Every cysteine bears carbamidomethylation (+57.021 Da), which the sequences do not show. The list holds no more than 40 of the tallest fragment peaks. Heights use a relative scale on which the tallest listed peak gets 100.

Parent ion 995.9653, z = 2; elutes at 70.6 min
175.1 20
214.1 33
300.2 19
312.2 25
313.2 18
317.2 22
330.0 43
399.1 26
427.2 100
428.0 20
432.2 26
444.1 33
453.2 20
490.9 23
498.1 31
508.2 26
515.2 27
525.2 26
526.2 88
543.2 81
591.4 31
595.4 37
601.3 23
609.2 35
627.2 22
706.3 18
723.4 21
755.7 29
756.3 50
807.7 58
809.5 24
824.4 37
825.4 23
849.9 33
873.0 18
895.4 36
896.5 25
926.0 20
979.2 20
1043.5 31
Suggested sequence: SGGGANVTFGTFATQYDAAR
Posterior probability: 0.99
Theoretical neutral mass: 1989.9181 Da
Precursor mass error: -1.0 ppm
Intensity explained: 60%
Cleavages seen: 11 of 19
Observed mass: 1989.916 Da
Residues whose order the peaks leave open: S1-A5, T8-F9, G10-F12
Peak identities: y1 175.1, y3-17 300.2, b5-18 312.2, y3 317.2, b5 330.0, b6-17 427.2, b6-17 13C 428.0, y4 432.2, b6 444.1, a7 515.2, b7-18 525.2, b7-17 526.2, b7 543.2, y5 595.4, y11^2 601.3, b8-17 627.2, y6-17 706.3, y6 723.4, y7 824.4, y7 13C 825.4, y8 895.4, y8 13C 896.5

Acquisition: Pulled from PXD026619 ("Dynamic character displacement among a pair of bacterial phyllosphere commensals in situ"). Species listed for the study: Rhizobium sp. Leaf68 and Sphingomonas sp. Leaf257. Protease used: trypsin. Acquisition: HCD on Orbitrap Fusion. Low-resolution MS/MS; allow 0.5 m/z on fragment masses.